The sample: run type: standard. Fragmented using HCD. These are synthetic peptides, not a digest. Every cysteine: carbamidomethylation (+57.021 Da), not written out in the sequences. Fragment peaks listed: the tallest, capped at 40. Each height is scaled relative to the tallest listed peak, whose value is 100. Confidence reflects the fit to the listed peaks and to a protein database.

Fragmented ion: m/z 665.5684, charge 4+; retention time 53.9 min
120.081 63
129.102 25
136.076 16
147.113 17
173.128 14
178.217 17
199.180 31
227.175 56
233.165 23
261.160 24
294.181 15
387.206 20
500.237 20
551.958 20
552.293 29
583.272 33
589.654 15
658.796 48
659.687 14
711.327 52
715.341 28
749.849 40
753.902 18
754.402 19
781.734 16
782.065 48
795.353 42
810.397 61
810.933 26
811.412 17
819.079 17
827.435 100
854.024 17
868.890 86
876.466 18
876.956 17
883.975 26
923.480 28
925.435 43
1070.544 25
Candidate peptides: {"HMPFQKGMPFDLCFLVQSSDFK": "90%"}
Modified residues: only the fixed ones
Error: +0.4 ppm
Measured neutral mass: 2658.244 Da
Stretches of unproven order: H1-D11, S18-D20
Fragment annotation: 147.11 [y1]; 294.18 [y2]; 583.27 [y5]; 711.33 [y6]; 810.40 [y7]; 923.48 [y8]; 1070.54 [y9]; 658.80 [b11²⁺]; 715.34 [b12²⁺]; 795.35 [b13²⁺]; 868.89 [b14²⁺]; 925.44 [b15²⁺]; 129.10 [y1-H2O]; 233.17 [internal FL-CO]; 261.16 [internal FL]; 120.08 [Imm-F]